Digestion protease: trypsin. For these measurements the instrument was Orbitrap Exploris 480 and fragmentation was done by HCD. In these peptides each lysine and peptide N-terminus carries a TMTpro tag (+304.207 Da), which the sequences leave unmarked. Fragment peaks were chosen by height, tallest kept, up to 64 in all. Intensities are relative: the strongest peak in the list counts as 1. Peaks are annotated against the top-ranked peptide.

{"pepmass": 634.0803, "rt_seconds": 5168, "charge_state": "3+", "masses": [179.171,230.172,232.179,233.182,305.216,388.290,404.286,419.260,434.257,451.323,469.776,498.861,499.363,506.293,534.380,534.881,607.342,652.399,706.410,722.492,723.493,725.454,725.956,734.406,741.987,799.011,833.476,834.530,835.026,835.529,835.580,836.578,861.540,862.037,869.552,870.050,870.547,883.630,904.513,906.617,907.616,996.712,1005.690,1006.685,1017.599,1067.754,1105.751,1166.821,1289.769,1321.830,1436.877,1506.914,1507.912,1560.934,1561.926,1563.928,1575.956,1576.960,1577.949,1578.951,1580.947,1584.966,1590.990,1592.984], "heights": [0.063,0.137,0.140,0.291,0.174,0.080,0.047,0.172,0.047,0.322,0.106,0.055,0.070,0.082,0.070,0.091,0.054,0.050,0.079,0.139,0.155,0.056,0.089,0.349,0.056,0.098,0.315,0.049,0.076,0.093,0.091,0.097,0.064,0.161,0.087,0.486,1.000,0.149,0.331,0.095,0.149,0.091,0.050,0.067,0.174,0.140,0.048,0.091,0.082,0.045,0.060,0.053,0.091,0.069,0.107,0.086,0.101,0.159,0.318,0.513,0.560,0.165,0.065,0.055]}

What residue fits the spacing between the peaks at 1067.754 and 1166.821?
Gap of 99.067 observed, consistent with residue mass 99.068 for valine (V).

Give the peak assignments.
{"y1 +K": 451.323, "y2 +K": 883.630, "y3 +I": 996.712, "y3(2+)": 498.861, "y4 +A": 1067.754, "y4(2+)": 534.380, "y5 +V": 1166.821, "b1 +N": 419.260, "b2 +S": 506.293, "b4 +EV": 734.406, "b5 +V": 833.476, "b6 +A": 904.513, "b7 +I": 1017.599, "b8(2+) +K": 725.454, "a3": 607.342, "a4": 706.410, "intact tag": 305.216, "y4(2+) isotope": 534.881, "b8(2+) isotope": 725.956}

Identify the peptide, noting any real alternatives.
- NSEVVAIKK [almost certain]

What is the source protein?
Serine/threonine-protein kinase TAO2 (Taok2, Q6ZQ29), residues 50 to 58.